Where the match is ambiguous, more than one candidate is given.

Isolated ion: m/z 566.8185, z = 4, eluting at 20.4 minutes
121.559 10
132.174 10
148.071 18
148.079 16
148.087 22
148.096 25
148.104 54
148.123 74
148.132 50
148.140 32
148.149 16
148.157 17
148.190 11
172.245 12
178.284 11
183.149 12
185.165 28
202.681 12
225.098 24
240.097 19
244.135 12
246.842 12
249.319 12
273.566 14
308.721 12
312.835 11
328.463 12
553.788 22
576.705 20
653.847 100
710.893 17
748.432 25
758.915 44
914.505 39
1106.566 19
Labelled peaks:
1106.566  y9
553.788  y9++
653.847  y11++ +SI
758.915  y13++ +PI
914.505  y16++ +PTL
748.432  b7
185.165  a2
Putative peptide: VISHPTLPISITAHEDRHIK (about even, 60%)
Precursor neutral mass: 2263.245 Da

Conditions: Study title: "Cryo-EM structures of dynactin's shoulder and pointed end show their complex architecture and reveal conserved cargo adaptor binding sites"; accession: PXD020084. This sample is of Homo sapiens origin. Purified dynactin crosslinked with BS3, acetone precipitated, reduced, alkylated, Lys-C/trypsin digested; crosslinks enriched by SCX or peptide SEC fractionation; nanoLC on 50 cm EASY-Spray column, Orbitrap Fusion Lumos data-dependent acquisition. The sample: run type: fraction series; material: purified dynactin complex from brain; treatment: BS3 crosslinking; dose: 1.5 mM BS3; time: 2 hours crosslinking at 4 °C; extract: peptide size exclusion crosslink enrichment; fraction: SEC fraction 9. Proteolysis: trypsin. Instrument: Orbitrap Fusion Lumos.